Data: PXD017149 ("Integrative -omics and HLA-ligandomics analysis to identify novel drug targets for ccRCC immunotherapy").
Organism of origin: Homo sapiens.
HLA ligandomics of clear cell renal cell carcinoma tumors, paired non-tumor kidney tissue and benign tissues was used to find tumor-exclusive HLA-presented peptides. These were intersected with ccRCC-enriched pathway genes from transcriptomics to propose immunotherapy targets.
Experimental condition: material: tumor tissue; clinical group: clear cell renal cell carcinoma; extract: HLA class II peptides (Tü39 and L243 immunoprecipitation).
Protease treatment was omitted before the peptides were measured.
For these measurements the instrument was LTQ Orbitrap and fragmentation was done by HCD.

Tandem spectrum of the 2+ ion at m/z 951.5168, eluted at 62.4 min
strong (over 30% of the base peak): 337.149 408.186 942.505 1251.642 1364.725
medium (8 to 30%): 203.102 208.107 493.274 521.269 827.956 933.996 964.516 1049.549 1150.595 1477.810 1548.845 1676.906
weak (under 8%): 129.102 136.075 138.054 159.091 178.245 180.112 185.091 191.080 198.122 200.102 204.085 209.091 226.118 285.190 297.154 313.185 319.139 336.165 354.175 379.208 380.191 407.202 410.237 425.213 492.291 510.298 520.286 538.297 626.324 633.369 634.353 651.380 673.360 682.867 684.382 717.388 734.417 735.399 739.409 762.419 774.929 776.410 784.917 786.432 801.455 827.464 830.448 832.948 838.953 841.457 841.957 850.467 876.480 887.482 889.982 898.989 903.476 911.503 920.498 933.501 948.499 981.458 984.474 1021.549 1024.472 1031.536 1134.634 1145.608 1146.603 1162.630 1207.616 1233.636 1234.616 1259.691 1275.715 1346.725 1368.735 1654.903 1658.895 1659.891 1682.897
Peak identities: immonium Y 136.075; immonium W 159.091; y2-18 185.091; a2 198.122; internal QA 200.102; y2 203.102; b2-18 208.107; b2-17 209.091; b2 226.118; internal PQA 297.154; internal QAI 313.185; b3-18 336.165; b3-17 337.149; b3 354.175; b4-18 407.202; b4-17 408.186; internal PQAI 410.237; b4 425.213; a5 510.298; b5-18 520.286; b5-17 521.269; b5 538.297; y11(2+) 626.324; b6-18 633.369; b6-17 634.353; b6 651.380; y7 673.360; y12(2+) 682.867; b11-18(2+) 684.382; b7-18 734.417; b7-17 735.399; y13(2+) 739.409; y14(2+) 774.929; b14-18(2+) 784.917; y8 801.455; y15-17(2+) 830.448; y15(2+) 838.953; b15-18(2+) 841.457; b15-17(2+) 841.957; b15(2+) 850.467; y16(2+) 887.482; b16-18(2+) 889.982; b16(2+) 898.989; b8-18 920.498; prec-18(2+) 942.505; y9 964.516; y10 1150.595; y11-18 1233.636; y11-17 1234.616; y11 1251.642; y12-18 1346.725; y12 1364.725; b11-17 1368.735; y13 1477.810; y14 1548.845; y15-18 1658.895; y15-17 1659.891; y15 1676.906; b15-17 1682.897
Candidates, best first:
1. QPQAIITWYKRGGSLPS 99%
Formula: C87H136N24O24
Calculated monoisotopic mass: 1901.0159 Da
Mass error: +1.6 ppm
Explained intensity: 83%
Bonds covered: 12 of 16
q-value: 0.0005
Protein match: Basement membrane-specific heparan sulfate proteoglycan core protein (HSPG2, P98160)
Order not shown by the fragments: R11-L15